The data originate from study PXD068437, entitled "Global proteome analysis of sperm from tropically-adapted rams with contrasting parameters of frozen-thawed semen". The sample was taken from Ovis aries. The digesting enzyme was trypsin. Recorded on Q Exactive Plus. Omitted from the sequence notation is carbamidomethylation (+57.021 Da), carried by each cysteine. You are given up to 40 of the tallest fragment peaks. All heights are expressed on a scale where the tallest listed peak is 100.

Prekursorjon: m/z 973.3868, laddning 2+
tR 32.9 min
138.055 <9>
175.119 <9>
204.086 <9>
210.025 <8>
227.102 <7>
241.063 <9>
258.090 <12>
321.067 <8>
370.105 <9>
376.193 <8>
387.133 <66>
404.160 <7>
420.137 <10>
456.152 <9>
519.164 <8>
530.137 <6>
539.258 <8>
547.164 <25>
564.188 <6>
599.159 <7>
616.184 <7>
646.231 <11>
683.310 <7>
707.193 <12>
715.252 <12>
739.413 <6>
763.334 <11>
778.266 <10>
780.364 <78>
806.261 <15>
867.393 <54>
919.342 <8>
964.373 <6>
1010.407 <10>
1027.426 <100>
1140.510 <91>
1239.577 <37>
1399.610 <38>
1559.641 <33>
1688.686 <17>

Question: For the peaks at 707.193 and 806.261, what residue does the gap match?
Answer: The observed gap, 99.068, agrees with the residue mass of valine (V), 99.068.

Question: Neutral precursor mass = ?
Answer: First m/z − 1.00728, then × 2: 1944.759 Da.

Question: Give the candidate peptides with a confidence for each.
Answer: CPECCVICSPGSYNSR (very strong)

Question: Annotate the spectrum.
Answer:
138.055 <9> none
175.119 <9> y1
204.086 <9> none
210.025 <8> none
227.102 <7> internal PE
241.063 <9> none
258.090 <12> b2
321.067 <8> internal CC
370.105 <9> none
376.193 <8> y3
387.133 <66> b3
404.160 <7> none
420.137 <10> internal CCV
456.152 <9> none
519.164 <8> none
530.137 <6> none
539.258 <8> y4
547.164 <25> b4
564.188 <6> none
599.159 <7> none
616.184 <7> none
646.231 <11> internal PECCV
683.310 <7> y6
707.193 <12> b5
715.252 <12> none
739.413 <6> none
763.334 <11> y7-NH3
778.266 <10> a6
780.364 <78> y7
806.261 <15> b6
867.393 <54> y8
919.342 <8> b7
964.373 <6> precursor-H2O^2
1010.407 <10> y9-NH3
1027.426 <100> y9
1140.510 <91> y10
1239.577 <37> y11
1399.610 <38> y12
1559.641 <33> y13
1688.686 <17> y14